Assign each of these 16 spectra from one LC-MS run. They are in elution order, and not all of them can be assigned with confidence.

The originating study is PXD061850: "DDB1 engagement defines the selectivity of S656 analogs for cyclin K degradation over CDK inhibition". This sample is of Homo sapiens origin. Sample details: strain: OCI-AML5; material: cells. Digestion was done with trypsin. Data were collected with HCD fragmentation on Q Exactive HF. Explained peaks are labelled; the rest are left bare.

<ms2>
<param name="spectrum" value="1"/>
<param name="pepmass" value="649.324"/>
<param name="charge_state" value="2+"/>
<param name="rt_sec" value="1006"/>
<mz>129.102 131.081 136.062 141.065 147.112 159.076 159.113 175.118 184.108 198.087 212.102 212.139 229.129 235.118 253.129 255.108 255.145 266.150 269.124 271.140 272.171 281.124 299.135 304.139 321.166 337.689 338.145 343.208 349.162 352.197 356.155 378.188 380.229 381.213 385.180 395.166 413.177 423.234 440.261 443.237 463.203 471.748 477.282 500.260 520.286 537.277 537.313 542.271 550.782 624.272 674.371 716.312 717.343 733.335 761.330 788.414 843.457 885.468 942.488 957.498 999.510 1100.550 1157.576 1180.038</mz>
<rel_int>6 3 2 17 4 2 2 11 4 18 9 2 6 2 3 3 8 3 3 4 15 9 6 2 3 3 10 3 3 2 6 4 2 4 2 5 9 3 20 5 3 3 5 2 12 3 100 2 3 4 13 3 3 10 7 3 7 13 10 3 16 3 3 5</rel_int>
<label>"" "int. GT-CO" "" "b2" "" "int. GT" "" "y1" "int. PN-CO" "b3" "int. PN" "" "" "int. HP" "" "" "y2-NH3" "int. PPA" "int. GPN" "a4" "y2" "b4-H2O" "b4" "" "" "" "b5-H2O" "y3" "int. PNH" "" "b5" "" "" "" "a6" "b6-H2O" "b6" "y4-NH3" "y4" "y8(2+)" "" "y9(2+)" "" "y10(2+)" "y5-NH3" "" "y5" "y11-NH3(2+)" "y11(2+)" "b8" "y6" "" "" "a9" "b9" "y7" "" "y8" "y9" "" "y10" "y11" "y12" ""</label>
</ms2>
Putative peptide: (+26.02)-GGGTGGPNHPPAPR
Confidence in the match: probable, 90%
Monoisotopic mass: 1296.6323 Da; Backbone bonds with an ion: 12 of 13; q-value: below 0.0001; Species: Homo sapiens; Observed mass: 1296.633 Da

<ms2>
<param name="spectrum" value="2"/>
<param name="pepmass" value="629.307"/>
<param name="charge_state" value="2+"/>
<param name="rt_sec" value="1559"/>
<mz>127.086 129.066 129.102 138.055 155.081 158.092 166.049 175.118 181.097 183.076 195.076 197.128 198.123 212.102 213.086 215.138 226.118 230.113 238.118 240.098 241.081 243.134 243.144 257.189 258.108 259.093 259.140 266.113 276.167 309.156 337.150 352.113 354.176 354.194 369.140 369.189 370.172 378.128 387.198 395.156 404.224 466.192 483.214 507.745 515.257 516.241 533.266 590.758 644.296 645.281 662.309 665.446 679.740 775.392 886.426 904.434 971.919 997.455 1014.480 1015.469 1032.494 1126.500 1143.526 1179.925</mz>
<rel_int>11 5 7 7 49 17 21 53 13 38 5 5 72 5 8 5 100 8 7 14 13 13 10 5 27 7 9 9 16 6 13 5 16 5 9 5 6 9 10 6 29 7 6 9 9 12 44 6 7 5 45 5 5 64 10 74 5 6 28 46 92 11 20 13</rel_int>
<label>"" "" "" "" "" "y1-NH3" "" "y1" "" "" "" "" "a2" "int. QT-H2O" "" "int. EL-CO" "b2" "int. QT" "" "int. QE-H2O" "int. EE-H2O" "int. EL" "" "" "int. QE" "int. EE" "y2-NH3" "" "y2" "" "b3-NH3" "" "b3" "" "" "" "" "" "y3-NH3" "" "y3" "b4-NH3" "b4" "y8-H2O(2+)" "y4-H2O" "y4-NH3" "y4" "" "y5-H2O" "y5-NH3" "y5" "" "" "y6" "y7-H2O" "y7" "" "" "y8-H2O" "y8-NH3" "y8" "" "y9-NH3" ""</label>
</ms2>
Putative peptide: (+26.02)-AQQELEEQTR
Confidence in the match: probable, 85%
Monoisotopic mass: 1256.5997 Da; Backbone bonds with an ion: 8 of 9; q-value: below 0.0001; Species: Homo sapiens; Observed mass: 1256.599 Da

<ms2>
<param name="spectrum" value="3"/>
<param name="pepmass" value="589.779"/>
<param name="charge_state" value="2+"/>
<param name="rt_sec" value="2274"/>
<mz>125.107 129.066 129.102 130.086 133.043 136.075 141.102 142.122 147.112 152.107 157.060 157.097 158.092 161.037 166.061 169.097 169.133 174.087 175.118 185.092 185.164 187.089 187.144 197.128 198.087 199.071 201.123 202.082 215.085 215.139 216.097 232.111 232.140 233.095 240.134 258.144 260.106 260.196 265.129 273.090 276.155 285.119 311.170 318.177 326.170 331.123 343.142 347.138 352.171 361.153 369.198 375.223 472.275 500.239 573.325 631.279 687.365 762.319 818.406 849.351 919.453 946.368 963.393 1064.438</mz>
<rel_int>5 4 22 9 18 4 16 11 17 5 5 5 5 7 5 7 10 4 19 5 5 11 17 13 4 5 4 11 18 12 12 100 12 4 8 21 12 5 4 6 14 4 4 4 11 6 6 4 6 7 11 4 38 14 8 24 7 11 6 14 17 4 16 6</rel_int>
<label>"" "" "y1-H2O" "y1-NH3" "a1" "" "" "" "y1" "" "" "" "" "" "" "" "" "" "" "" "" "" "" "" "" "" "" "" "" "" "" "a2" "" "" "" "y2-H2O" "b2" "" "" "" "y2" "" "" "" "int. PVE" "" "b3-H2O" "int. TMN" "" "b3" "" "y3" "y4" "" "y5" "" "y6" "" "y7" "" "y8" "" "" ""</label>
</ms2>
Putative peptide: C(+57.02)VTMNTPVEK
Confidence in the match: confident, 99%
Monoisotopic mass: 1177.5471 Da; Backbone bonds with an ion: 8 of 9; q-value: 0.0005; Species: Homo sapiens; Observed mass: 1177.543 Da

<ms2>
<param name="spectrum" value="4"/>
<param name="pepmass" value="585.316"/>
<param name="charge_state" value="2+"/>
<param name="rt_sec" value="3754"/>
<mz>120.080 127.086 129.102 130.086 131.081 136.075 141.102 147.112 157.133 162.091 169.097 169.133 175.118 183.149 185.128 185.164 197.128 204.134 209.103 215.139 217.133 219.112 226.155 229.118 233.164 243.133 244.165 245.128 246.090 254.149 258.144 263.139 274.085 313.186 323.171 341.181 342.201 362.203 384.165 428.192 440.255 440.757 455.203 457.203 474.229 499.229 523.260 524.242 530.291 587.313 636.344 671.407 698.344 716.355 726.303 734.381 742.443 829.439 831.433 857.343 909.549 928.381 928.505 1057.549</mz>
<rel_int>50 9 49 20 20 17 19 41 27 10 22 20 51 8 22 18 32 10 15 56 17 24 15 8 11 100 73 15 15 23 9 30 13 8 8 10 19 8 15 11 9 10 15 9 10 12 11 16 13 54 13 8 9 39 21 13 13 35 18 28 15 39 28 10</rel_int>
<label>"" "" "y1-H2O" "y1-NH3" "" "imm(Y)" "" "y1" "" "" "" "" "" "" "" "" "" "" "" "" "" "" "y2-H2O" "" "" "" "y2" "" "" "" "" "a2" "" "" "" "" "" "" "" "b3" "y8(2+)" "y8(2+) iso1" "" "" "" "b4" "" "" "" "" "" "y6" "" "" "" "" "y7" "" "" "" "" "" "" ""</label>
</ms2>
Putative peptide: (+26.02)-TYHALSNLPK
Confidence in the match: probable, 85%
Monoisotopic mass: 1168.6241 Da; Backbone bonds with an ion: 5 of 9; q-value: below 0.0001; Species: Homo sapiens; Observed mass: 1168.617 Da

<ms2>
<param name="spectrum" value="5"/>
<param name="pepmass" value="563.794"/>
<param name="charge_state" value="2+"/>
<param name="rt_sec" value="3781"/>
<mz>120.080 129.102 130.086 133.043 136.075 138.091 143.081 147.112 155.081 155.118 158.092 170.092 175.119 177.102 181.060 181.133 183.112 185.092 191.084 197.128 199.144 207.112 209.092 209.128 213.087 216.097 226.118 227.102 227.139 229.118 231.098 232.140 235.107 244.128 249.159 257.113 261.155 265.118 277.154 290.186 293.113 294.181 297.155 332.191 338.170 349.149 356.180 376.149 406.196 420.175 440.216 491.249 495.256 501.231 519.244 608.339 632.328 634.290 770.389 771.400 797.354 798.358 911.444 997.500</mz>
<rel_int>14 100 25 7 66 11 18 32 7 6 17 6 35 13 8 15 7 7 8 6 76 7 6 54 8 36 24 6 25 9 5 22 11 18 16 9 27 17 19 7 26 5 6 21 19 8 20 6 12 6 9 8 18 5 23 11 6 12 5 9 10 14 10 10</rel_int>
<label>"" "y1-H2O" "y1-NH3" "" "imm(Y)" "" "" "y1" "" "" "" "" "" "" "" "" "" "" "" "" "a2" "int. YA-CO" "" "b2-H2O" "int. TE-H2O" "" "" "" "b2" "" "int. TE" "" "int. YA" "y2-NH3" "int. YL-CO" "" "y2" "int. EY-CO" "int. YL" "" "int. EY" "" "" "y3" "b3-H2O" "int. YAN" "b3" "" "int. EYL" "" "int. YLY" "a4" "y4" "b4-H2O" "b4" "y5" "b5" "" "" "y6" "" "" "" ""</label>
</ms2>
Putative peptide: (+26.02)-VTEYLYANK
Confidence in the match: probable, 90%
Monoisotopic mass: 1125.5706 Da; Backbone bonds with an ion: 7 of 8; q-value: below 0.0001; Species: Homo sapiens; Observed mass: 1125.573 Da

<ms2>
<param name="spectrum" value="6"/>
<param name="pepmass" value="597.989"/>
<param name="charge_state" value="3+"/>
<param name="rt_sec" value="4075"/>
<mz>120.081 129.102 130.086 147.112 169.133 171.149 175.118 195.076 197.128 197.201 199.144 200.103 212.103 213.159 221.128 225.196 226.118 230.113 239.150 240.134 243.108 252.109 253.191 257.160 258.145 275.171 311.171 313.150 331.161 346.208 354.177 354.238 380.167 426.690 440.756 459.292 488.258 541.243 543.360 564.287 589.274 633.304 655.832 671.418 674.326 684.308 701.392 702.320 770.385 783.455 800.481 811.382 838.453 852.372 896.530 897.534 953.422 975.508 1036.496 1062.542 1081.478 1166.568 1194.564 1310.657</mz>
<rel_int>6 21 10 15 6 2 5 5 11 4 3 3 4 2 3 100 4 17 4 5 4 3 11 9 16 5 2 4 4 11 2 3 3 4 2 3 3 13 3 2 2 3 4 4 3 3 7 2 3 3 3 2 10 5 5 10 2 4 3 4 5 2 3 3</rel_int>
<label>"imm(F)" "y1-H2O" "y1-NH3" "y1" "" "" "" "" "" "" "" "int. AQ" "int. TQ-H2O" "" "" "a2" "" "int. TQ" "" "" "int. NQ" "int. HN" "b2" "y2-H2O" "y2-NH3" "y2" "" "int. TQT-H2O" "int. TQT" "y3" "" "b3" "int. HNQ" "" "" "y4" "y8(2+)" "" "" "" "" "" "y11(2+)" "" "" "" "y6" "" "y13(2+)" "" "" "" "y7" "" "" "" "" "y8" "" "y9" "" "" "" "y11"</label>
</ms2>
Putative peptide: (+26.02)-LITQTFSHHNQLAQK
Confidence in the match: probable, 85%
Monoisotopic mass: 1790.9428 Da; Backbone bonds with an ion: 11 of 14; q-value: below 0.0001; Species: Homo sapiens; Observed mass: 1790.945 Da

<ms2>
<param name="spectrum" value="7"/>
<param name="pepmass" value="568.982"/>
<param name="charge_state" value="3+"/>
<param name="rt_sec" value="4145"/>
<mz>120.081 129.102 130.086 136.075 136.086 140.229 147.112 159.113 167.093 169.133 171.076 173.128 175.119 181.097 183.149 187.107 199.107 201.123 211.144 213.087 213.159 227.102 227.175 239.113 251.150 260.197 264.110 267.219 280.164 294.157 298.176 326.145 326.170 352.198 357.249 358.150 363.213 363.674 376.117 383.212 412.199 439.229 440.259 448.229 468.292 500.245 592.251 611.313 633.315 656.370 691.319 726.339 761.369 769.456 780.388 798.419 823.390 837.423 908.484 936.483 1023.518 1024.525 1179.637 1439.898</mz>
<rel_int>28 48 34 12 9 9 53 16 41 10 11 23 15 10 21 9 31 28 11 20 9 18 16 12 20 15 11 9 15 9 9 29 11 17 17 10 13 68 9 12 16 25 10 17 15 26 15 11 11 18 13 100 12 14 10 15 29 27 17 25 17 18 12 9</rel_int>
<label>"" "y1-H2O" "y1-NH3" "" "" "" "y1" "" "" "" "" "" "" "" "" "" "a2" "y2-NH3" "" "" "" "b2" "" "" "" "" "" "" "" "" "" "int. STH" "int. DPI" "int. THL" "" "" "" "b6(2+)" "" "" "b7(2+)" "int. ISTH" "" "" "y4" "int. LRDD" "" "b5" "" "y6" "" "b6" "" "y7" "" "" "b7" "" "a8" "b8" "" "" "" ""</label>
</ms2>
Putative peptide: (+26.02)-AELRDDPIISTHLAK
Confidence in the match: probable, 85%
Monoisotopic mass: 1703.9206 Da; Backbone bonds with an ion: 8 of 14; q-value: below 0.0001; Species: Homo sapiens; Observed mass: 1703.924 Da

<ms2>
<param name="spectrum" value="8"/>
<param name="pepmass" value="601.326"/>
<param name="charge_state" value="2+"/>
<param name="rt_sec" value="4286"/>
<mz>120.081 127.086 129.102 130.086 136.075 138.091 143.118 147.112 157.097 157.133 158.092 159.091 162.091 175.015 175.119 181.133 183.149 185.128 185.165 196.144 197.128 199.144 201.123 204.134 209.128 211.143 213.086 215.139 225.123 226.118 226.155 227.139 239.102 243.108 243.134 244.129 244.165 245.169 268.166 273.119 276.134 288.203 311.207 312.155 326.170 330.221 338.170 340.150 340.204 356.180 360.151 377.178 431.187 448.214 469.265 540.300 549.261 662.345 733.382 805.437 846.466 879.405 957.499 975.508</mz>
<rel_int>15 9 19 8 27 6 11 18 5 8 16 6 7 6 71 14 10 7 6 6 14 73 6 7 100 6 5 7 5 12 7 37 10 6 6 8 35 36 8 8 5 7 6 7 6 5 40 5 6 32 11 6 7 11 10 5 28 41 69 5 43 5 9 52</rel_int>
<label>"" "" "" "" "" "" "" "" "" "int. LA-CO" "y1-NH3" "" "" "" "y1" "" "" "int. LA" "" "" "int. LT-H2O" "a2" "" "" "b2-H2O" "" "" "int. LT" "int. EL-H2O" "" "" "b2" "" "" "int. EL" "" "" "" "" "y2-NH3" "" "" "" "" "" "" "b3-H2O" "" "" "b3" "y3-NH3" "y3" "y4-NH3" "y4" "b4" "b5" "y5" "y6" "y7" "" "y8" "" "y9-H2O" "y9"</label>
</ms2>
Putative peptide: (+26.02)-VTELALTASDR
Confidence in the match: probable, 85%
Monoisotopic mass: 1200.6350 Da; Backbone bonds with an ion: 8 of 10; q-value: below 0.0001; Species: Homo sapiens; Observed mass: 1200.637 Da

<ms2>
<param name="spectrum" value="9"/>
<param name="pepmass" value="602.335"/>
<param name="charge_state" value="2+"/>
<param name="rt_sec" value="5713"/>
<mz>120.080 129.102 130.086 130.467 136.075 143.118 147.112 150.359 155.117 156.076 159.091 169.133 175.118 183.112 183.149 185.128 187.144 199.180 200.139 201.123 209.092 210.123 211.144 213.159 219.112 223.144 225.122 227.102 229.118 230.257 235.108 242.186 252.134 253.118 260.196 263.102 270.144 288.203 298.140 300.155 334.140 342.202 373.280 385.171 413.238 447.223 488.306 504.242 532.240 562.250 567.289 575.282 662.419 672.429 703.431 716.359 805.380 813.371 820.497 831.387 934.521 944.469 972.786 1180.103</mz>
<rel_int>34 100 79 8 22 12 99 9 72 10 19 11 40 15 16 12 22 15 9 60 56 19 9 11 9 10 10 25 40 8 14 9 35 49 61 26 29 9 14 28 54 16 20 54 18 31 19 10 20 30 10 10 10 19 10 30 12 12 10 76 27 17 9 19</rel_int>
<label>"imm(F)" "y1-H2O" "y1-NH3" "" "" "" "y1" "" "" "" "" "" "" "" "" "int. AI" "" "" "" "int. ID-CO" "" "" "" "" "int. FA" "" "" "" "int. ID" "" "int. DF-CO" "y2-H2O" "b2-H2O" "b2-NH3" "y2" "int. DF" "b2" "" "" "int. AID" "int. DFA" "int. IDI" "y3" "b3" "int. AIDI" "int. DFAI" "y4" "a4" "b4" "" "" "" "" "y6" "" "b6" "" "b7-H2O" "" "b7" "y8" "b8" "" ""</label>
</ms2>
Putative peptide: (+26.02)-DKDFAIDIIK
Confidence in the match: probable, 90%
Monoisotopic mass: 1202.6547 Da; Backbone bonds with an ion: 7 of 9; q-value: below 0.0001; Species: Homo sapiens; Observed mass: 1202.655 Da

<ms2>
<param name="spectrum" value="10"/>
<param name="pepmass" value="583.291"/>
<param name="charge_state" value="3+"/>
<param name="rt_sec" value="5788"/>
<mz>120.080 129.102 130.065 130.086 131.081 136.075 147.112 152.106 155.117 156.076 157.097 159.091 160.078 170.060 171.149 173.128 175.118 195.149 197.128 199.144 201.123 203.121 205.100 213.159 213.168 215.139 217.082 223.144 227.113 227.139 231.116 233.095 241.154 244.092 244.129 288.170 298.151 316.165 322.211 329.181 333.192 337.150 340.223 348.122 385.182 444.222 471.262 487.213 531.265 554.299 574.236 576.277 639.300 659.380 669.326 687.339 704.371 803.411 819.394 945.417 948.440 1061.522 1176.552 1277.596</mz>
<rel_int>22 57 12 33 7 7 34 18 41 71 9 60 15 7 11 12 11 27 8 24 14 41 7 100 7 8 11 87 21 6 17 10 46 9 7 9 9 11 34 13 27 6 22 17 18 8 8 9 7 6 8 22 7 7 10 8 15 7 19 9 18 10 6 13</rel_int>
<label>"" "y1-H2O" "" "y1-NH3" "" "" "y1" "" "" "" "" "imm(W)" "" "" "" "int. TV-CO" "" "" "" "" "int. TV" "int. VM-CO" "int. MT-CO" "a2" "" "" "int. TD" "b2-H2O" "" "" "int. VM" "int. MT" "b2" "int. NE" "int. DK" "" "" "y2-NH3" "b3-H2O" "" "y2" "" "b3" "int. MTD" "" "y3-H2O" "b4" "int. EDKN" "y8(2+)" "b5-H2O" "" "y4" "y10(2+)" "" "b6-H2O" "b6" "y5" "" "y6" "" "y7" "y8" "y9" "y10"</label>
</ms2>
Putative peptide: (+26.02)-LTVMTDLEDKNEWK
Confidence in the match: probable, 85%
Monoisotopic mass: 1746.8498 Da; Backbone bonds with an ion: 11 of 13; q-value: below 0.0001; Species: Homo sapiens; Observed mass: 1746.851 Da

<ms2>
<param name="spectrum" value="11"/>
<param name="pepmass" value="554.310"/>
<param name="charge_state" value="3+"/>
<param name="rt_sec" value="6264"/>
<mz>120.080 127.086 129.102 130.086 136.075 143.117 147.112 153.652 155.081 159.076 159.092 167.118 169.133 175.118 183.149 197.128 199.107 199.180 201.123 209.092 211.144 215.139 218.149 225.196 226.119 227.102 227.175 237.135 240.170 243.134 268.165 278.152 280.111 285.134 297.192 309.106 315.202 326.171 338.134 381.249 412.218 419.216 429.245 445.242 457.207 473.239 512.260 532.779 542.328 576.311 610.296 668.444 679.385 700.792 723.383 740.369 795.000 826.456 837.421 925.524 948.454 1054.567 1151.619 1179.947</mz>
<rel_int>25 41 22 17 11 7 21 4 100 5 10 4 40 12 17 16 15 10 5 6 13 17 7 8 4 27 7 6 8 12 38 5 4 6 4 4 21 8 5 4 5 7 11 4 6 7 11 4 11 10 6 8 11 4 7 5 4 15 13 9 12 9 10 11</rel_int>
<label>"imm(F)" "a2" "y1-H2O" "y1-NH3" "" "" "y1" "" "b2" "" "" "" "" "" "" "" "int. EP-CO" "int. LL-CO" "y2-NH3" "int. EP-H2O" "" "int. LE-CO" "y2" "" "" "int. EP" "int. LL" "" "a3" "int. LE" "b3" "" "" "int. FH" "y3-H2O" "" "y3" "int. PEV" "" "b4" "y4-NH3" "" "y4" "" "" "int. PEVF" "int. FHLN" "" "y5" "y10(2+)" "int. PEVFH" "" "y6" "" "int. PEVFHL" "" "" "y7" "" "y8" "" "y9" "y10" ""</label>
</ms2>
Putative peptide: (+26.02)-AGLLEPEVFHLNPAK
Confidence in the match: probable, 90%
Monoisotopic mass: 1659.8984 Da; Backbone bonds with an ion: 13 of 14; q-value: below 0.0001; Species: Homo sapiens; Observed mass: 1659.908 Da

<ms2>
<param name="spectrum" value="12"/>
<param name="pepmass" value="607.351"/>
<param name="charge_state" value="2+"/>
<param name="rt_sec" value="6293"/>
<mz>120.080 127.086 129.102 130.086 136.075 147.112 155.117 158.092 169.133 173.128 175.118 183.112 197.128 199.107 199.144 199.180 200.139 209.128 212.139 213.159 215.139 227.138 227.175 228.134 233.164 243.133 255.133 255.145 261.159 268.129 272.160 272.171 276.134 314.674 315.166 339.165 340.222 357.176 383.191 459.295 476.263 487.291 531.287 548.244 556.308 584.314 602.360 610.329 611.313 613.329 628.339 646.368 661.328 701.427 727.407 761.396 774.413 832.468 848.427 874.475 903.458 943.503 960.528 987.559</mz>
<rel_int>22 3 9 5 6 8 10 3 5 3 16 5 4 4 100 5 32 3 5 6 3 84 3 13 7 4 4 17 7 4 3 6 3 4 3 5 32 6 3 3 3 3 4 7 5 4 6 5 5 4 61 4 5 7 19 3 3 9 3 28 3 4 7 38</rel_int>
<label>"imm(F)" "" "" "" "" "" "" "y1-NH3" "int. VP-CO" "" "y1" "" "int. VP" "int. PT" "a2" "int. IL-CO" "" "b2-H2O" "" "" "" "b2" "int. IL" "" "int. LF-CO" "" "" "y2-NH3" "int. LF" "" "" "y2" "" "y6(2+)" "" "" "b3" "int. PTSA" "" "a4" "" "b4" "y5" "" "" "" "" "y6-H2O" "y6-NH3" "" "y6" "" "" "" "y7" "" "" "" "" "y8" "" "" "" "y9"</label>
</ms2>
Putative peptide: (+26.02)-SILFVPTSAPR
Confidence in the match: probable, 85%
Monoisotopic mass: 1212.6867 Da; Backbone bonds with an ion: 7 of 10; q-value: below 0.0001; Species: Homo sapiens; Observed mass: 1212.687 Da

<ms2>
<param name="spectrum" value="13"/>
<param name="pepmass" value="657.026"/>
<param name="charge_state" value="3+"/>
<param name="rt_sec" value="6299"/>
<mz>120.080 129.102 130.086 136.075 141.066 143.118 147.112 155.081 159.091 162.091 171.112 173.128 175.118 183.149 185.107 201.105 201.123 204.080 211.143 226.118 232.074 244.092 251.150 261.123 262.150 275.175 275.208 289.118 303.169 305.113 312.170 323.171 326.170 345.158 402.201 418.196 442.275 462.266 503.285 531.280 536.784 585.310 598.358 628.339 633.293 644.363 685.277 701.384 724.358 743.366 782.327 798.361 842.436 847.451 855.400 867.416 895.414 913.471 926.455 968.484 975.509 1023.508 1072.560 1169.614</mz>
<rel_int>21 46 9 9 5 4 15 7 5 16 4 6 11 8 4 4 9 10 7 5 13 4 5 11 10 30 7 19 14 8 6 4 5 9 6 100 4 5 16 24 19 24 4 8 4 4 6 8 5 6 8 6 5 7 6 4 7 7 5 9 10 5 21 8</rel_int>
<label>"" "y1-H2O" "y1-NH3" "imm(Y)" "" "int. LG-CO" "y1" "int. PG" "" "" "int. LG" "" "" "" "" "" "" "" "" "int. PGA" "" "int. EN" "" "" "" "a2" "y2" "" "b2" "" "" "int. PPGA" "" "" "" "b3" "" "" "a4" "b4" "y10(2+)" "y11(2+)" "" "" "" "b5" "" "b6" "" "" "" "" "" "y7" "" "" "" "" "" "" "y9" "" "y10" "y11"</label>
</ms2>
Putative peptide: (+26.02)-LYDILGVPPGASENELKK
Confidence in the match: probable, 90%
Monoisotopic mass: 1968.0568 Da; Backbone bonds with an ion: 11 of 17; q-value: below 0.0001; Species: Homo sapiens; Observed mass: 1968.056 Da

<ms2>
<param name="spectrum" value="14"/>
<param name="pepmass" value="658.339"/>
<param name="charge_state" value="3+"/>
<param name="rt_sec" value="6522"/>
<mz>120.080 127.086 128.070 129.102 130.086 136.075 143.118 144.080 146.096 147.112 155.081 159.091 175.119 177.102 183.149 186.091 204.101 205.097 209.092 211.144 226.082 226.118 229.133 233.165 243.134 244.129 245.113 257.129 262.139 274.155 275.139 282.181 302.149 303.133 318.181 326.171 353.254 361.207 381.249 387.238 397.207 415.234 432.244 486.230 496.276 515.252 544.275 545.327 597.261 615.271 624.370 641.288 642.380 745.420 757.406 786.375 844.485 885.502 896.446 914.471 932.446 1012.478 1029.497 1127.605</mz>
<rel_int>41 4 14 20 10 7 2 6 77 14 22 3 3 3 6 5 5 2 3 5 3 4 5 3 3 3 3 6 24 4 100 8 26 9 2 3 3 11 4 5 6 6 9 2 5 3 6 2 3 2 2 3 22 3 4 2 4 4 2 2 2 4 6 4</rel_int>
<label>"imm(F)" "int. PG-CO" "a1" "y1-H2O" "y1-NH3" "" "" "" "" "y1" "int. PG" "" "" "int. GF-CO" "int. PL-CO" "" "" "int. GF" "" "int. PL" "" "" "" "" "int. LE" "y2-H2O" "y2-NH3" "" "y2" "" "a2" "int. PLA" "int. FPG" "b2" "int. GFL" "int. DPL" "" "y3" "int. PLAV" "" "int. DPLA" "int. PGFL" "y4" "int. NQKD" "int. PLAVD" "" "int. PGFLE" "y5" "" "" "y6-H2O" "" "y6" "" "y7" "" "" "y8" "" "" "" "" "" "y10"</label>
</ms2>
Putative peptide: (+26.02)-EFPGFLENQKDPLAVDK
Confidence in the match: probable, 85%
Monoisotopic mass: 1971.9942 Da; Backbone bonds with an ion: 10 of 16; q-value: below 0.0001; Species: Homo sapiens; Observed mass: 1971.995 Da

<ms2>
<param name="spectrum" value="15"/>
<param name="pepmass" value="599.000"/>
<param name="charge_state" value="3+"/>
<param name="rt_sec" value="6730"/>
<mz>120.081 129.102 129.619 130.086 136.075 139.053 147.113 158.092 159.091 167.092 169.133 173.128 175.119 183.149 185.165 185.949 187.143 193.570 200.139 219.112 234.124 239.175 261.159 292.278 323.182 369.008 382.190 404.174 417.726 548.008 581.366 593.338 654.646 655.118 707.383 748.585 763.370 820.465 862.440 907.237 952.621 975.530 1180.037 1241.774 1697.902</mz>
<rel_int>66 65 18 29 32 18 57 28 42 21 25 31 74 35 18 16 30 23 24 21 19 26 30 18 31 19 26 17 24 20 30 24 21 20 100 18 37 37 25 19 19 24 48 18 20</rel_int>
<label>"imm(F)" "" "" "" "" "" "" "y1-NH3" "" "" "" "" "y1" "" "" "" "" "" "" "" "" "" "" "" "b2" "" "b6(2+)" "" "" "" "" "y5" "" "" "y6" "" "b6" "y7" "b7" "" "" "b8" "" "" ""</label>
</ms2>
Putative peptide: KH(+57.02)PEVDVLINFASLR
Confidence in the match: likely, 75%
Observed mass: 1793.978 Da

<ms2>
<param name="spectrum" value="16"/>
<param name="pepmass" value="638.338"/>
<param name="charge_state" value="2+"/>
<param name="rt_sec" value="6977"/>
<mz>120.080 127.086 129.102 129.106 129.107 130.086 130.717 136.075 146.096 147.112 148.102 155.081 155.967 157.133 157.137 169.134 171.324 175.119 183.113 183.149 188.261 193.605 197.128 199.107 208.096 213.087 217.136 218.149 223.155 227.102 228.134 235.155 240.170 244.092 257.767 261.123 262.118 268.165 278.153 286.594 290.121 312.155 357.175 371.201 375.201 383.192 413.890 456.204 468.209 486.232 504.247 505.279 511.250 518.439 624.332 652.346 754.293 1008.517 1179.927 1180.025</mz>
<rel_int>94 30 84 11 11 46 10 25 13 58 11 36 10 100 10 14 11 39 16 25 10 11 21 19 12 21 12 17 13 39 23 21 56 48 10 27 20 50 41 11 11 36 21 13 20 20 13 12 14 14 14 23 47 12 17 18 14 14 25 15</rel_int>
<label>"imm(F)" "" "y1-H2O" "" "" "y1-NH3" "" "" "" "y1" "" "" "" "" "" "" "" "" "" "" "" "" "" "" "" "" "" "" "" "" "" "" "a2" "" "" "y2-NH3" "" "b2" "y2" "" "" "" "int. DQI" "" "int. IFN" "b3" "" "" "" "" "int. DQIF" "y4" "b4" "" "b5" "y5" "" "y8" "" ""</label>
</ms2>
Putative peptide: (+26.02)-LQDQIFNLMK
Confidence in the match: probable, 90%
Monoisotopic mass: 1274.6693 Da; Backbone bonds with an ion: 7 of 9; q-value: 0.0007; Species: Homo sapiens; Observed mass: 1274.661 Da